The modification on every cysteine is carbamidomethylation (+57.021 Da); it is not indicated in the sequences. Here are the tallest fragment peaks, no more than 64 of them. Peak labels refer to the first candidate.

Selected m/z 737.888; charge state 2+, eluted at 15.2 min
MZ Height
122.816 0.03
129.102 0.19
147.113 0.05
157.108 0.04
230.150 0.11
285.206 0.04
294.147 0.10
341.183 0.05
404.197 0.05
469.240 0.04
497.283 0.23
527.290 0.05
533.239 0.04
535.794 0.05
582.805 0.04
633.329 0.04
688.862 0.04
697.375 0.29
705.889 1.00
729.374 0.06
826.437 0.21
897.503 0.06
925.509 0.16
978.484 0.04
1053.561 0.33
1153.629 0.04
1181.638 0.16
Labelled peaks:
y1 147.113
y2 294.147
y8 978.484
b2 285.206
b4 497.283
b7 826.437
b8 925.509
b9 1053.561
b9(2+) 527.290
b10 1181.638
y1-H2O 129.102
y2-CH4SO 230.150
y3-H2O 404.197
y4-NH3 533.239
b10-NH3(2+) 582.805
a10 1153.629
precursor-CH4SO(2+) 705.889
precursor-NH3(2+) 729.374
KPD internal 341.183
Call: RKPDSIEVQQM(+15.99)K
Estimated confidence: 0.99
Modifications: oxidation on M11; Matched intensity: 84%; Backbone bonds with an ion: 7 of 11; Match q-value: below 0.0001; Species: Dreissena polymorpha; Order taken from the database: R1-K2, P3-D4, S5-E7

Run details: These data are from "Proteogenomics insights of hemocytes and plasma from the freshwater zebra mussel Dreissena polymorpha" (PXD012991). The sample comes from Dreissena polymorpha. Proteolysis was carried out with trypsin. Spectrometer: Q Exactive.